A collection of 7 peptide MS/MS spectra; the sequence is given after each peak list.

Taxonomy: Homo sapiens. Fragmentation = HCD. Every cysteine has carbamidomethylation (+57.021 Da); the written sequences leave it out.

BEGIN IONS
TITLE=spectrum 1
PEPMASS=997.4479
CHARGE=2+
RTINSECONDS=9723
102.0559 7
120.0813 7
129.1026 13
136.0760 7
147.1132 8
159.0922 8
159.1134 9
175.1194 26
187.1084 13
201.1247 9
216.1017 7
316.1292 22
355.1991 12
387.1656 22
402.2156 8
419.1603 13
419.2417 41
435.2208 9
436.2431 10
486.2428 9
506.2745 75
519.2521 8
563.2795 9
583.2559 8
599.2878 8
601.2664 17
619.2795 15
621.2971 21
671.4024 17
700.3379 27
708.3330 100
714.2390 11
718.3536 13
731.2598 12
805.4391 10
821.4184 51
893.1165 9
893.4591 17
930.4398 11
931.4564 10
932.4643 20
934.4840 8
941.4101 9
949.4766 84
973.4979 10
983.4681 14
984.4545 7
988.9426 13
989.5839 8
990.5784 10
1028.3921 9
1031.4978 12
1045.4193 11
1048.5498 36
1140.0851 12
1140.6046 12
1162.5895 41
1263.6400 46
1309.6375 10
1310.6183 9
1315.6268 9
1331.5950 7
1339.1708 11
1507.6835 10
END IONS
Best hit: [+43.0058]-N[+0.9840]GGAINCTNVQISDSPFR
Reliability: 85%
PTMs: carbamylation on the N-terminus and deamidation on N1
Bond coverage: 10 of 17
Measured neutral mass: 1992.881 Da
Assigned peaks: immonium F 120.08, y1 175.12, int(IS) 201.12, y3-NH3 402.22, y3 419.24, y4 506.27, y5 621.30, y6 708.33, y7 821.42, y8 949.48, precursor-NH3++ 988.94, y9 1048.55, y10 1162.59, y11 1263.64

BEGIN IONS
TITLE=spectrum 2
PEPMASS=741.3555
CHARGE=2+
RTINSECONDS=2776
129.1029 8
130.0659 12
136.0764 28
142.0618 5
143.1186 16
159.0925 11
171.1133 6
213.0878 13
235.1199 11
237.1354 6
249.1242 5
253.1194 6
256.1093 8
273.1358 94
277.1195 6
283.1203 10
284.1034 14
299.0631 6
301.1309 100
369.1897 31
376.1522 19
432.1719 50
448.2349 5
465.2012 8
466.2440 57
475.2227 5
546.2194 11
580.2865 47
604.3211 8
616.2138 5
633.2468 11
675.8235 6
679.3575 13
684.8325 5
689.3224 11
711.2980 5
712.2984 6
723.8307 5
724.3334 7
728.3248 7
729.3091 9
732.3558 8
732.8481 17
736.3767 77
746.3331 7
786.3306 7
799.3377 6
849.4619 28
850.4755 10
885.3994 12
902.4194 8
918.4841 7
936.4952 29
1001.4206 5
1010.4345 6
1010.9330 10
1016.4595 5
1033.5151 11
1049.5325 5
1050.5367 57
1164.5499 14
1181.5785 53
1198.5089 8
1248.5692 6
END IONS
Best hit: NWMNSLGVNPHVN
Reliability: 99%
PTMs: none
Bond coverage: 9 of 12
Measured neutral mass: 1480.696 Da
Assigned peaks: int(LG-CO) 143.12, immonium W 159.09, int(LG) 171.11, int(PH) 235.12, int(HV) 237.14, a2 273.14, b2-H2O 283.12, b2-NH3 284.10, b2 301.13, y3 369.19, b3 432.17, y4-H2O 448.23, y4 466.24, b4 546.22, y5 580.29, b5 633.25, y12-NH3++ 675.82, y6 679.36, b6-H2O 728.32, b6-NH3 729.31, precursor-H2O++ 732.36, precursor-NH3++ 732.85, y7 736.38, b6 746.33, b7-NH3 786.33, y8 849.46, b8-NH3 885.40, b8 902.42, y9-H2O 918.48, y9 936.50, b9 1016.46, y10-NH3 1033.52, y10 1050.54, y11-NH3 1164.55, y11 1181.58

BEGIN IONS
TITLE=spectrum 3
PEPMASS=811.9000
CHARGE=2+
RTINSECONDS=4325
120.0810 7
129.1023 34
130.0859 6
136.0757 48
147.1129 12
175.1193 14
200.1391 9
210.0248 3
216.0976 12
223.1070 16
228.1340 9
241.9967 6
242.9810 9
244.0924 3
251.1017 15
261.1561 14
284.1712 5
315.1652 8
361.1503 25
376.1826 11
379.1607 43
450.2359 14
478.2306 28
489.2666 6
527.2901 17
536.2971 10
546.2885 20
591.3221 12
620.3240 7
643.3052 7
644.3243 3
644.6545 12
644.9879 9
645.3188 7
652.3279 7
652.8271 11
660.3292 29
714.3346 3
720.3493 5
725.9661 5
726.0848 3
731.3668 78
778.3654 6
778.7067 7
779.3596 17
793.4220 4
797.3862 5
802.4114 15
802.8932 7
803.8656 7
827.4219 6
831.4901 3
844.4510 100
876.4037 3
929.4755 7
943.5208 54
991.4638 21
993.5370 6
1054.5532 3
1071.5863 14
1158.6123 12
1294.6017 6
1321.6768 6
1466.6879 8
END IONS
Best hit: DGKYSQVLANGLDNK isolated at M+1
Reliability: 90%
PTMs: none
Bond coverage: 12 of 14
Measured neutral mass: 1621.785 Da (M+1 peak)
Assigned peaks: y1-H2O 129.10, y1-NH3 130.09, immonium Y 136.08, y1 147.11, int(QV-CO) 200.14, int(SQ) 216.10, int(YS-CO) 223.11, int(QV) 228.13, int(YS) 251.10, y2 261.16, int(SQV) 315.17, int(YSQ-H2O) 361.15, y3 376.18, int(YSQ) 379.16, int(YSQV) 478.23, y4 489.27, y10-H2O++ 527.29, y10++ 536.30, y5 546.29, y6-NH3 643.31, y12-NH3++ 652.83, y6 660.33, y7 731.37, precursor-H2O++ 802.41, precursor-NH3++ 802.89, y8-NH3 827.42, y8 844.45, y9 943.52, y10-NH3 1054.55, y10 1071.59, y11 1158.61, y12 1321.68

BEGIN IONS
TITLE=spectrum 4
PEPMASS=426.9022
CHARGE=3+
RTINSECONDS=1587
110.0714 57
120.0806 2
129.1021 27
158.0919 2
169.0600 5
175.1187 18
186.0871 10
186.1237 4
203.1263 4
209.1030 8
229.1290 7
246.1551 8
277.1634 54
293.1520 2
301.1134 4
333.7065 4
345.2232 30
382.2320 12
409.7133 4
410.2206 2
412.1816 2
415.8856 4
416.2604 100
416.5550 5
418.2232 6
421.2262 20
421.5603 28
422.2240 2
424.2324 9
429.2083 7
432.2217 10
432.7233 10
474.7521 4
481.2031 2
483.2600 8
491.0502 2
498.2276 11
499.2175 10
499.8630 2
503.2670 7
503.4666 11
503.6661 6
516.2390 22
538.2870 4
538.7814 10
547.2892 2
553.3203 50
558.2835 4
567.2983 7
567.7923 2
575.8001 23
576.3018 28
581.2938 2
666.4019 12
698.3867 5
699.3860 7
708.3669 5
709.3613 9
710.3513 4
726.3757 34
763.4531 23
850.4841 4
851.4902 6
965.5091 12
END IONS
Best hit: KGQDSPLHAVAR
Reliability: 99%
PTMs: none
Bond coverage: 11 of 11
Measured neutral mass: 1277.685 Da
Assigned peaks: immonium H 110.07, y1-NH3 158.09, y1 175.12, int(GQ) 186.09, b2 186.12, int(HA) 209.10, y2-NH3 229.13, y2 246.16, y5++ 277.16, int(GQD) 301.11, y6++ 333.71, y3 345.22, y7++ 382.23, b4-NH3 412.18, y4 416.26, precursor-NH3+++ 421.23, precursor-NH3+++ 13C 421.56, b4 429.21, b8++ 432.22, b8++ 13C 432.72, y9-NH3++ 474.75, y9++ 483.26, b5-H2O 498.23, b5-NH3 499.22, b5 516.24, y10-H2O++ 538.29, y10-NH3++ 538.78, y10++ 547.29, y5 553.32, y11++ 575.80, y11++ 13C 576.30, y6 666.40, b7-H2O 708.37, b7 726.38, y7 763.45, y8 850.48, y9 965.51

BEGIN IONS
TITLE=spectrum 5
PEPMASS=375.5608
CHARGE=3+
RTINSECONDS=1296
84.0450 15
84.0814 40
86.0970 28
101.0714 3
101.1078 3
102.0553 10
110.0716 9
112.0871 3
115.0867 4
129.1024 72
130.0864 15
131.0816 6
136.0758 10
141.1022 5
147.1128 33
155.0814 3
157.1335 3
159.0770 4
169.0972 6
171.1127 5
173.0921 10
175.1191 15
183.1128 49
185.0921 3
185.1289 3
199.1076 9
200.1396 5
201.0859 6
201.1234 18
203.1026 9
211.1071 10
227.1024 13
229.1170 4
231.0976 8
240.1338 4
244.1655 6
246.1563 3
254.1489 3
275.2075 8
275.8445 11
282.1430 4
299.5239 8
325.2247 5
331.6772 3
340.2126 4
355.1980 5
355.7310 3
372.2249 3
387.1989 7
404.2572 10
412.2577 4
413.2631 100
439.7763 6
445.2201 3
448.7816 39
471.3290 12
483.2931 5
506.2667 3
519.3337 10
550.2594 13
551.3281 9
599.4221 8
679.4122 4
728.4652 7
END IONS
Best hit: Q[+0.9840]VAPEKPVKK
Reliability: 99%
PTMs: deamidation on Q1
Bond coverage: 7 of 9
Measured neutral mass: 1123.661 Da
Assigned peaks: immonium E-H2O 84.05, immonium K-NH3 84.08, immonium K 101.11, a1 102.06, y1-H2O 129.10, y1-NH3 130.09, y1 147.11, a2 201.12, b2-H2O 211.11, b2 229.12, y2 275.21, y7+++ 275.84, b3-H2O 282.14, y8+++ 299.52, int(KPV) 325.22, int(PEK) 355.20, y6-H2O++ 355.73, y7-H2O++ 404.26, y7++ 413.26, y8-H2O++ 439.78, y8++ 448.78, y4 471.33, y5 599.42, int(PEKPVK) 679.41, y6 728.47

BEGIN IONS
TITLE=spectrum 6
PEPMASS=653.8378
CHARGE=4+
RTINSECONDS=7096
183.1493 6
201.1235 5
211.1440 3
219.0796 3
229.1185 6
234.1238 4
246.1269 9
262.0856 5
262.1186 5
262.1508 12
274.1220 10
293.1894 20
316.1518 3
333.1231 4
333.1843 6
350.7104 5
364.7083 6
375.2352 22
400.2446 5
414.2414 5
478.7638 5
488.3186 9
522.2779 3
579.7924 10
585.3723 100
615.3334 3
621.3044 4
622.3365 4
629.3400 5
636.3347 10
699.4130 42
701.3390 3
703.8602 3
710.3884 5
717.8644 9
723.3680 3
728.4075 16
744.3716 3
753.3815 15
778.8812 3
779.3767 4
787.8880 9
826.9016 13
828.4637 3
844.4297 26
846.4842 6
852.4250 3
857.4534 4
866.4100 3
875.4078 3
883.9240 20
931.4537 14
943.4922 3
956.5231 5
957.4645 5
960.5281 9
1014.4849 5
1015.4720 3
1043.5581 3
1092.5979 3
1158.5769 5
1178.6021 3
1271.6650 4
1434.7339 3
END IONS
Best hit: KKGWEVVESDLYAM[+15.9949]NFNPIISR
Reliability: 99%
PTMs: oxidation on M14
Bond coverage: 16 of 21
Measured neutral mass: 2611.322 Da
Assigned peaks: int(PI-CO) 183.15, int(IS) 201.12, int(PI) 211.14, int(AM[+15.9949]) 219.08, int(EV) 229.12, int(NF-CO) 234.12, int(M[+15.9949]N) 262.09, int(NF) 262.12, y2 262.15, y5++ 293.19, int(VES) 316.15, int(AM[+15.9949]N) 333.12, b6++ 364.71, y3 375.24, b7++ 414.24, b8++ 478.76, y4 488.32, b9++ 522.28, b10++ 579.79, y5 585.37, b5 629.34, b11++ 636.33, y6 699.41, b12++ 717.86, b6 728.41, b13-H2O++ 744.37, b13++ 753.38, b14++ 826.90, y7-H2O 828.46, y7 846.48, b15-NH3++ 875.41, b15++ 883.92, y8-NH3 943.49, b8 956.52, b16++ 957.46, y8 960.53, b17++ 1014.48, b9 1043.56, b10 1158.58, y10 1178.60, b11 1271.67, b12 1434.73

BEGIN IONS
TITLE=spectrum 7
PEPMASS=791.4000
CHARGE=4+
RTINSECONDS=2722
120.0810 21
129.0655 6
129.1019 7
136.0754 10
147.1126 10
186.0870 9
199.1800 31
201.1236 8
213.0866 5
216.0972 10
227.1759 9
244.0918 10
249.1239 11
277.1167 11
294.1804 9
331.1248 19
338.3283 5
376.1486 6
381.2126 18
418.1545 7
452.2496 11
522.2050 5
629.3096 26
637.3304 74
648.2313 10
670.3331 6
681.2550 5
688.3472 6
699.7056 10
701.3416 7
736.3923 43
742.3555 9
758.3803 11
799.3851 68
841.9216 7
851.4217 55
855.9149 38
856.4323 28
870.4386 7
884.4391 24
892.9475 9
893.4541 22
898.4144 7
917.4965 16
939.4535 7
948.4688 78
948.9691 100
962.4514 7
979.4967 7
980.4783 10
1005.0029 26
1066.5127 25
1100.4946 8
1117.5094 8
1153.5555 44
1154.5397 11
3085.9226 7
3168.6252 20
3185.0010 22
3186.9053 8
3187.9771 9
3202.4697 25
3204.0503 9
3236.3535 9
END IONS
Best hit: ATLEVRFTPHAEMDLGQLSSQDVGQASFK
Reliability: 90%
PTMs: none
Bond coverage: 12 of 28
Measured neutral mass: 3161.571 Da
Assigned peaks: immonium F 120.08, y1-H2O 129.10, y1 147.11, y2 294.18, int(SQD) 331.12, y3 381.21, int(SSQD) 418.15, y4 452.25, y6 637.33, y7 736.39, y8 851.42, b15++ 856.43, b17++ 948.97, y9-NH3 962.45, y9 979.50, y10 1066.51, y11 1153.56